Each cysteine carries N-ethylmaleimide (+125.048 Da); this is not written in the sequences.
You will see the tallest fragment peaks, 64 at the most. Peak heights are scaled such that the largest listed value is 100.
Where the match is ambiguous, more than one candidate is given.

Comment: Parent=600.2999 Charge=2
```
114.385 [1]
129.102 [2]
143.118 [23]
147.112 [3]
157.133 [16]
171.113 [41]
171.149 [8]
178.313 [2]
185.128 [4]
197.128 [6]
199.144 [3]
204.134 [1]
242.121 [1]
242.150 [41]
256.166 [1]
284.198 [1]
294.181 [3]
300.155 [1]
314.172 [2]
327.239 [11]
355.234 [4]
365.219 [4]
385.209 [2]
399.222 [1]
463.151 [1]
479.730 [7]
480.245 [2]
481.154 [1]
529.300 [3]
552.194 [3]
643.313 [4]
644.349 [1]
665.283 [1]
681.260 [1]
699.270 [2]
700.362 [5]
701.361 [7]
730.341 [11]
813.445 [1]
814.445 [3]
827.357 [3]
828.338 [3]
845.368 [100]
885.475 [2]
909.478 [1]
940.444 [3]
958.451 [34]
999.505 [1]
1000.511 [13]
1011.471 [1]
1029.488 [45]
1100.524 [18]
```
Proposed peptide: VAAIDSYDAFK, 99%
Modified residues: none | Molecular formula: C55H82N12O18 | Precursor mass error: -1.5 ppm | Matched intensity: 84% | Cleavages seen: 10 of 10 | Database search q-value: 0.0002 | Source protein: Thioredoxin (FGENESH: predicted gene_1.491, A0A0K3C808) | Residues: 2-12 | Order not fixed by the main ion series: none
Matched peaks: {"129.102": "y(1)-H2O", "143.118": "a(2)", "147.112": "y(1)", "157.133": "int(AI-CO)", "171.113": "b(2)", "185.128": "int(AI)", "242.150": "b(3)", "256.166": "int(AAI)", "294.181": "y(2)", "300.155": "int(AID)", "327.239": "a(4)", "355.234": "b(4)", "365.219": "y(3)", "479.730": "y(8)^2+", "480.245": "y(4)", "481.154": "int(DSYD)", "643.313": "y(5)", "730.341": "y(6)", "827.357": "y(7)-H2O", "828.338": "y(7)-NH3", "845.368": "y(7)", "940.444": "y(8)-H2O", "958.451": "y(8)", "1011.471": "y(9)-H2O", "1029.488": "y(9)", "1100.524": "y(10)"}

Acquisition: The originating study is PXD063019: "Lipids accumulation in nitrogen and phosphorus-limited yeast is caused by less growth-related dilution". Species in the dataset: Yarrowia lipolytica and Rhodotorula toruloides. The sample: strain: IFO0880; material: cells; method: label-free data-dependent acquisition, Orbitrap Fusion Lumos. Enzyme: trypsin. The experiment used HCD for fragmentation.